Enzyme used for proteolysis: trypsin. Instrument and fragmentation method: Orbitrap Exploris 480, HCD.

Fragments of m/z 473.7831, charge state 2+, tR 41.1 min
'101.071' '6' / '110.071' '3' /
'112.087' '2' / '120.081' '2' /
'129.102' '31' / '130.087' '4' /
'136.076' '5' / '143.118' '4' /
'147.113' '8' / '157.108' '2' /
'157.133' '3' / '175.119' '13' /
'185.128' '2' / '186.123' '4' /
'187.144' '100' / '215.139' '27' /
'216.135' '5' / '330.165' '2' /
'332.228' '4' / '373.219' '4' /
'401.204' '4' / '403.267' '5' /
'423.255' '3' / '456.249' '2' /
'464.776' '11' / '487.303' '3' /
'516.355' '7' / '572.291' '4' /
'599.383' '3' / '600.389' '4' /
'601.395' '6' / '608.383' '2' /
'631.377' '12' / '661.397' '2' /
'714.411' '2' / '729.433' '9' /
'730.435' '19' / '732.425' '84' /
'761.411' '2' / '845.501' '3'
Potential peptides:
- TLTDLAGKK [99%]
PTMs: none
Elemental formula: C41H75N11O14
Monoisotopic mass: 945.5495 Da
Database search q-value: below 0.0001
Labelled peaks:
y1: 147.113
y3: 332.228
y4: 403.267
y5: 516.355
y6: 631.377
y7: 732.425
y8: 845.501
y8++: 423.255
b2: 215.139
y1-H2O: 129.102
y1-NH3: 130.087
y7-H2O: 714.411
a2: 187.144
prec-H2O++: 464.776
int. LA-CO: 157.133
int. LA: 185.128
int. GK: 186.123
int. LTD: 330.165
int. TDLA: 401.204